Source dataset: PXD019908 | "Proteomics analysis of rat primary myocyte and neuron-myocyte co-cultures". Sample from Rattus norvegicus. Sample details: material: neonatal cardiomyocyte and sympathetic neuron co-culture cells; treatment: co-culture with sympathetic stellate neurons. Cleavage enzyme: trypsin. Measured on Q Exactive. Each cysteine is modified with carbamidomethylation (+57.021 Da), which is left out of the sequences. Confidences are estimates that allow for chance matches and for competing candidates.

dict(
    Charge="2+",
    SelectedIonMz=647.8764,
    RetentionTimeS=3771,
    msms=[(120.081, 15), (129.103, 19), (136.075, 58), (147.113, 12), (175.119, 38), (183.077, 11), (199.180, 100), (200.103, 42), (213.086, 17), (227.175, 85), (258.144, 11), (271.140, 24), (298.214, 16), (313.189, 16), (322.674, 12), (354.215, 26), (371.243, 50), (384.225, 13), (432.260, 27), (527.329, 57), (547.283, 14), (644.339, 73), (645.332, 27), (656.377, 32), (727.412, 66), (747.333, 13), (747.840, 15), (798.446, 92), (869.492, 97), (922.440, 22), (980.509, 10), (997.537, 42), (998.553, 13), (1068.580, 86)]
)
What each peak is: 175.119 y1; 199.180 a2; 200.103 internal AQ; 227.175 b2; 271.140 internal AQA; 298.214 b3; 313.189 internal LAQ; 354.215 y3-17; 371.243 y3; 384.225 internal LAQA; 527.329 y5; 656.377 y6; 727.412 y7; 798.446 y8; 869.492 y9; 980.509 y10-17; 997.537 y10; 1068.580 y11
Proposed peptide: ILAQAAAEGVPVR - almost certain, 99%
Formula: C57H99N17O17
Monoisotopic mass: 1293.7405 Da
Precursor mass error: -1.7 ppm
Bond coverage: 9 of 12
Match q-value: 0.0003
Protein: Protein YIF1B (Yif1b, Q6PEC3)
Measured neutral mass: 1293.738 Da
Order not fixed by the main ion series: G9-V10, P11-V12